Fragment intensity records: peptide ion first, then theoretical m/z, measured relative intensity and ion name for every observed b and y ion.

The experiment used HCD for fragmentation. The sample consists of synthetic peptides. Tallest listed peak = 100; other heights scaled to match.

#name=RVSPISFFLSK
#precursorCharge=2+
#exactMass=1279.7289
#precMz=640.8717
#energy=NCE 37
[147.1128,41] y1
[234.1448,100] y2
[256.1768,3] b2
[320.6925,7] b6^2
[343.2088,6] b3
[347.2289,25] y3
[394.2267,1] b7^2
[467.7609,3] b8^2
[494.2973,10] y4
[553.3456,16] b5
[640.3777,46] b6
[641.3657,54] y5
[728.3978,4] y6
[787.4461,100] b7
[934.5145,78] b8
[938.5346,1] y8
[1025.5667,1] y9
[1047.5986,20] b9
[1134.6306,10] b10
//

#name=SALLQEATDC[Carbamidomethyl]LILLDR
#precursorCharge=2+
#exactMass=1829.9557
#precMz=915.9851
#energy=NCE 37
[159.0764,32] b2
[175.1190,66] y1
[272.1605,100] b3
[290.1459,19] y2
[385.2445,14] b4
[403.2299,25] y3
[513.3031,2] b5
[516.3140,49] y4
[629.3981,21] y5
[642.3457,4] b6
[742.4822,11] y6
[902.5128,61] y7
[1017.5397,27] y8
[1118.5874,48] y9
[1189.6245,71] y10
[1318.6671,65] y11
[1446.7257,33] y12
[1559.8098,11] y13
[1672.8938,1] y14
//

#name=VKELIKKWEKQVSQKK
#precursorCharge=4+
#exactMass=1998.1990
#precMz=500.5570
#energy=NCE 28
[147.1128,18] y1
[228.1707,11] b2
[275.2078,3] y2
[295.1870,2] y5^2
[357.2133,4] b3
[359.2163,6] y6^2
[403.2664,2] y3
[420.2893,5] b7^2
[423.2638,4] y7^2
[428.2676,8] b10^3
[430.2506,9] y10^3
[470.2973,3] b4
[470.9538,14] b11^3
[472.9489,3] y11^3
[487.7851,5] y8^2
[490.2984,18] y4
[503.9766,8] b12^3
[510.6436,5] y12^3
[532.9872,2] b13^3
[548.3383,13] y13^3
[577.8502,2] b9^2
[580.8248,18] y9^2
[583.3813,3] b5
[589.3668,13] y5
[591.3525,100] y14^3
[618.3718,8] b15^3
[634.0508,69] y15^3
[641.8977,12] b10^2
[644.8723,9] y10^2
[705.9270,3] b11^2
[708.9197,6] y11^2
[711.4763,1] b6
[717.4254,5] y6
[765.4617,4] y12^2
[822.0038,3] y13^2
[863.0065,2] b14^2
[886.5251,3] y14^2
//

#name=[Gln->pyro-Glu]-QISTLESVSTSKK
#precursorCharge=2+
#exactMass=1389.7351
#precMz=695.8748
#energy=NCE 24
[147.1128,13] y1
[225.1234,2] b2
[275.2078,5] y2
[312.1554,10] b3
[362.2398,8] y3
[413.2031,38] b4
[463.2875,13] y4
[489.7769,15] y9^2
[526.2871,33] b5
[540.3008,27] y10^2
[550.3195,43] y5
[583.8168,49] y11^2
[649.3879,21] y6
[655.3297,22] b6
[736.4199,83] y7
[742.3618,4] b7
[841.4302,2] b8
[865.4625,100] y8
[928.4622,2] b9
[978.5466,30] y9
[1079.5942,6] y10
//

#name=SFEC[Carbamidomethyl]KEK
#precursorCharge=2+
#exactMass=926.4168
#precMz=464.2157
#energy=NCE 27
[147.1128,10] y1
[235.1077,35] b2
[276.1554,5] y2
[347.1654,6] y5^2
[364.1503,5] b3
[404.2504,6] y3
[420.6996,37] y6^2
[524.1810,2] b4
[564.2810,32] y4
[652.2759,2] b5
[693.3236,100] y5
[781.3185,7] b6
[840.3920,5] y6
//